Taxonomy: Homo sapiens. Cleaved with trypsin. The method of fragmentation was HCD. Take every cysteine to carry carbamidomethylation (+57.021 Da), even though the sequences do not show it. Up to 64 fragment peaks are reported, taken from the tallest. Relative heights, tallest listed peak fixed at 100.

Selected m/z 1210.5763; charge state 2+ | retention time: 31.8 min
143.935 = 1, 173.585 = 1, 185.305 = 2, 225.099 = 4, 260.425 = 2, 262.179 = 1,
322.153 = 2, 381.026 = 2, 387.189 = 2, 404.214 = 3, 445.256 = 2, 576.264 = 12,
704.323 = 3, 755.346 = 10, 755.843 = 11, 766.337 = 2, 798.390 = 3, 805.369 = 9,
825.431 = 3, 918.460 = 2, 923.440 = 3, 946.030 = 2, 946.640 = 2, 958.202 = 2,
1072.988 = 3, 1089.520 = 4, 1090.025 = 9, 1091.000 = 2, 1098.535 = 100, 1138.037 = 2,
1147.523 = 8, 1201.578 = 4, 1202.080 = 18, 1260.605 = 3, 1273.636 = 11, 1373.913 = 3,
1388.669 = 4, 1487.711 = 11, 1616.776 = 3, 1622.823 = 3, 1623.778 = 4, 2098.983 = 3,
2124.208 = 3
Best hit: SHPPLHEYADLNQLTQGDQEK, high
Formula: C104H158N30O37
Calculated mass: 2419.1404 Da
Error: -1.0 ppm
Bond coverage: 11 of 20
From protein: Transforming growth factor-beta receptor-associated protein 1 (TGFBRAP1, Q8WUH2)
Residues the ladder does not order: S1-H2, P4-E7, Y8-A9, N12-Q13, G17-D18, Q19-K21
Assignments: b2 at 225.10; b3 at 322.15; y3-NH3 at 387.19; y3 at 404.21; internal HPPL at 445.26; y5 at 576.26; y6 at 704.32; b7 at 798.39; y7 at 805.37; y8 at 918.46; y19-H2O++ at 1089.52; y19-NH3++ at 1090.03; y19++ at 1098.54; b10 at 1147.52; p-H2O++ at 1201.58; p-NH3++ at 1202.08; b11 at 1260.61; y11 at 1273.64; y12 at 1388.67; y18 at 2098.98